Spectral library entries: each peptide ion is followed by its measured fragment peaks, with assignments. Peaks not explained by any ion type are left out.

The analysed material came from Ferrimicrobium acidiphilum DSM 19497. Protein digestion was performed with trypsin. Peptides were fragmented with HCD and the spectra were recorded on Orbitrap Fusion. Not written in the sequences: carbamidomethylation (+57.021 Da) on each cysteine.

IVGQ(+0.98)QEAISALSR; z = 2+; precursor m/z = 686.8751
175.119	8	y1
185.165	51	a2
213.160	27	b2
262.151	8	y2
270.182	9	b3
315.130	7	int(GQ(+0.98)Q)
371.229	6	a4
375.232	6	y3
399.224	8	b4
444.172	6	int(GQ(+0.98)QE)
446.268	9	y4
527.282	6	b5
533.305	41	y5
630.335	13	y12^2
630.839	15	y12^2+i
646.383	27	y6
717.429	37	y7
727.365	8	b7
840.443	5	b8
846.472	43	y8
957.496	9	y9-NH3
974.527	32	y9
1160.591	99	y11
1161.598	100	y11+i
Confidence: confident